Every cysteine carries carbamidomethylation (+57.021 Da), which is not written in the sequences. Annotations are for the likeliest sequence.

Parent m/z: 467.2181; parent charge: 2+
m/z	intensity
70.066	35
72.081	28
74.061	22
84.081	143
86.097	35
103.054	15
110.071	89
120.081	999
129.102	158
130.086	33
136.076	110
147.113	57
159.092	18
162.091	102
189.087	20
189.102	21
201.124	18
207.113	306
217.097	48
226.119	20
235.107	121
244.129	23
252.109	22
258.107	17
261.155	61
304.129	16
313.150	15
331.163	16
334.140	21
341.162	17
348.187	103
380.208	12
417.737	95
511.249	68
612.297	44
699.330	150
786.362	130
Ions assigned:
mz,ion
147.113,y(1)
261.155,y(2)
348.187,y(3)
511.249,y(4)
612.297,y(5)
699.330,y(6)
786.362,y(7)
235.107,b(2)
129.102,y(1)-H2O
130.086,y(1)-NH3
244.129,y(2)-NH3
331.163,y(3)-NH3
341.162,y(6)-H2O++
217.097,b(2)-H2O
304.129,b(3)-H2O
207.113,a(2)
189.087,internal ST
74.061,imm(T)
84.081,imm(K-NH3)
120.081,imm(F)
136.076,imm(Y)
Best hit: FSSTYSNK (confidence 99%)
PTMs: none
Monoisotopic mass: 932.4240 Da
Backbone bonds with an ion: 7 of 7
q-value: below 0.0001
Protein match: GH11935p (Ostgamma, Q8SY53)
Taxon: Drosophila melanogaster
Residues whose order the peaks leave open: none

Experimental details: Source species: Drosophila melanogaster. Conditions of this sample: material: whole larvae lysate; extract: anti-Myc immunoprecipitation. Protease for the digest: trypsin. Acquired on Q Exactive.